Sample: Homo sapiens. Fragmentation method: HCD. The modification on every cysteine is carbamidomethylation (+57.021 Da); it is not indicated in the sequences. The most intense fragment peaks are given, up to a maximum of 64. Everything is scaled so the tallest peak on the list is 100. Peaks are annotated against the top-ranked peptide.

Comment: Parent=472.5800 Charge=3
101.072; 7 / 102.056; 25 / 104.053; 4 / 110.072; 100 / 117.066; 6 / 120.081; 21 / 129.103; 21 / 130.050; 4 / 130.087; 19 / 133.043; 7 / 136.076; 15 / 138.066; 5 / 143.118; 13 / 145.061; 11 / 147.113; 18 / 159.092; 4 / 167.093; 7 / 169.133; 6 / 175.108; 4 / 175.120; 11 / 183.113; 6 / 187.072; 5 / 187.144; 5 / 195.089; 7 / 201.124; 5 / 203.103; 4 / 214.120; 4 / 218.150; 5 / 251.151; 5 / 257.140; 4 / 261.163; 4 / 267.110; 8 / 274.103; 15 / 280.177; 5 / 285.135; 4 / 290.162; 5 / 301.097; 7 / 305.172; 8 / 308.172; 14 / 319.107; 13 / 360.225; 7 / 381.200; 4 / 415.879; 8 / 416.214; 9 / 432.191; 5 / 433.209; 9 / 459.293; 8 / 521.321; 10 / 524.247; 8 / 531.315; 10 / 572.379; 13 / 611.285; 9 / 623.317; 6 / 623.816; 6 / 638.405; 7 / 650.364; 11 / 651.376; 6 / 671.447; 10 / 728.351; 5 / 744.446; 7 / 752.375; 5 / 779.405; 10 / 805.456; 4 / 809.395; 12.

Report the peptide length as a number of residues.
Residues: 12.

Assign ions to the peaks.
y1 +K: 147.113
y2 +A: 218.150
y4 +FR: 521.321
y4^2: 261.163
y5 +E: 650.364
y6 +E: 779.405
y10^2: 623.317
y10^3: 415.879
b3 +GLH: 308.172
b5 +Q(+0.98)S: 524.247
y1-H2O: 129.103
y1-NH3: 130.087
y2-NH3: 201.124
y6-H2O^2: 381.200
b3-H2O: 290.162
a2: 143.118
a3: 280.177
int(LH): 251.151
int(HQ(+0.98)): 267.110
imm(E): 102.056
imm(H): 110.072
imm(F): 120.081
y10^3 isotope: 416.214
y10^2 isotope: 623.816

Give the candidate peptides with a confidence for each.
1) GLHQ(+0.98)SIEEFRAK | near certain, 99%